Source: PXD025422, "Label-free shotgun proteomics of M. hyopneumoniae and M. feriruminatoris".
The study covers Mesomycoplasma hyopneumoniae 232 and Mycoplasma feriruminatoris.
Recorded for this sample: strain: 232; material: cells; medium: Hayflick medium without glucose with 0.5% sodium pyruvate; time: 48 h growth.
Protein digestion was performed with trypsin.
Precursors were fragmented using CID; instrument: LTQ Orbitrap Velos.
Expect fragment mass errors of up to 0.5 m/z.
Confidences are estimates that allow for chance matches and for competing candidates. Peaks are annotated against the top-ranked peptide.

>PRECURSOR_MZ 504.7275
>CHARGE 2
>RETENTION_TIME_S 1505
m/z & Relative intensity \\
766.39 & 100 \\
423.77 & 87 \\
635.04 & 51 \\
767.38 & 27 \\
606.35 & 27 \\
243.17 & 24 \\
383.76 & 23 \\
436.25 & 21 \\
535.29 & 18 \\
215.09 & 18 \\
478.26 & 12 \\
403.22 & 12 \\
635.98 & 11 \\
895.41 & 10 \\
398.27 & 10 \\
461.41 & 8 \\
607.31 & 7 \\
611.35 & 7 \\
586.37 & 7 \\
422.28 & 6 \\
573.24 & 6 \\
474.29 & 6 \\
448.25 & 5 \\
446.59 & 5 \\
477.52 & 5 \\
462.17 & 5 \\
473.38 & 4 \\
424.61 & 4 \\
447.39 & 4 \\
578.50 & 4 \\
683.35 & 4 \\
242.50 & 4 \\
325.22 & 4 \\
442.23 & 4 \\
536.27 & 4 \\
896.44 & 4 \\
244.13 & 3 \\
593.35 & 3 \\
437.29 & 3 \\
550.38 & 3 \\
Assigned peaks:
  215.09 a2
  243.17 b2
  383.76 y6++
  403.22 b3
  436.25 y3
  437.29 y3 13C
  448.25 y7++
  474.29 b4
  535.29 y4
  536.27 y4 13C
  573.24 b5
  606.35 y5
  607.31 y5 13C
  766.39 y6
  767.38 y6 13C
  895.41 y7
  896.44 y7 13C
Leading candidate: IEC[Carbamidomethyl]AVC[Carbamidomethyl]EK
Chance of being right: 0.99
Not ruled out: none
Share of listed intensity explained: 55%; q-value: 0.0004; Protein match: Uncharacterized protein (mhp487, Q600G8); Protein positions: 156-163; Protein's organism: Mesomycoplasma hyopneumoniae; Measured neutral mass: 1007.440 Da; Residues whose order the peaks leave open: C6-K8